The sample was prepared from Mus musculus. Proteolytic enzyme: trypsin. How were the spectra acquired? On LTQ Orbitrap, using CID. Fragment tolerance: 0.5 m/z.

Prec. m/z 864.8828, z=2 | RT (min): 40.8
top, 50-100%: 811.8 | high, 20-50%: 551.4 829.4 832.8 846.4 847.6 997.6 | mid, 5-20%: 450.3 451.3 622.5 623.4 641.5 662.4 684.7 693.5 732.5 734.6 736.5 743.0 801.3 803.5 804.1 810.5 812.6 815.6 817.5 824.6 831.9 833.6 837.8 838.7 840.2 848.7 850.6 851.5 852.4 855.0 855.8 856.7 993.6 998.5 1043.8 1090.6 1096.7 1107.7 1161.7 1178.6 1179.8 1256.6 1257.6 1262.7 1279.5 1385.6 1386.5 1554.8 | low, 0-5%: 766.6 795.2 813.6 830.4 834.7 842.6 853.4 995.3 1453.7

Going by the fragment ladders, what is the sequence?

Charge 2+ and m/z 864.8828 put the neutral mass of the precursor at 1727.751 Da.

y ladder from the C-terminus, baseline water + proton = 19.018:
y? 450.3: +431.3 = a stretch that the mass alone does not identify
y? 551.4: +101.1 = T
y? 622.5: +71.1 = A
y? 736.5: +114.0 = N
y? 850.6: +114.1 = N
y? 997.6: +147.0 = perhaps F, or M(+15.99)
y? 1096.7: +99.1 = V
y? 1256.6: +159.9 = C(+57.02)
y? 1385.6: +129.0 = E
From the final y ion to the full peptide (MH+): 343.2 = a stretch that the mass alone does not identify

b series from the N-terminal end, starting value H+ (1.007):
b? 732.5: +731.5 = a stretch that the mass alone does not identify
b? 993.6: +261.1 = maybe C(+57.02) + T, or F + N, or M(+15.99) + N; order not shown
b? 1107.7: +114.1 = N
b? 1178.6: +70.9 = A
b? 1279.5: +100.9 = T
b? 1453.7: +174.2 = perhaps S + S
b? 1554.8: +101.1 = T
Last b ion to whole peptide (MH+, less water): 155.9 = R

So far the sequence reads (343.2 Da)EC[Carbamidomethyl]V(147.0 Da)NNAT(174.2 Da)TR, with masses in place of the unread parts.

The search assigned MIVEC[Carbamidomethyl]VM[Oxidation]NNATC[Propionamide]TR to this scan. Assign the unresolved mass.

- MIV: calculated 343.193, observed 343.2
- M[Oxidation]: calculated 147.035, observed 147.0
- C[Propionamide]: calculated 174.046, observed 174.2
Its calculated mass is 1727.746 Da, and the precursor gives 1727.751.

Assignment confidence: fairly confident
Interpreted peaks:
y3 +C[Propionamide]TR	450.3
y4 +T	551.4
y5 +A	622.5
y6 +N	736.5
y7 +N	850.6
y8 +M[Oxidation]	997.6
y9 +V	1096.7
y10 +C[Carbamidomethyl]	1256.6
y11 +E	1385.6
y11^2	693.5
y12^2 +V	743.0
b6	732.5
b8 +M[Oxidation]N	993.6
b9 +N	1107.7
b10 +A	1178.6
b11 +T	1279.5
b12 +C[Propionamide]	1453.7
b13 +T	1554.8
b9-17	1090.6
b10-17	1161.7
b11-17	1262.7
parent-18^2	855.8
y3 isotope	451.3
y5 isotope	623.4
y8 isotope	998.5
y10 isotope	1257.6
y11 isotope	1386.5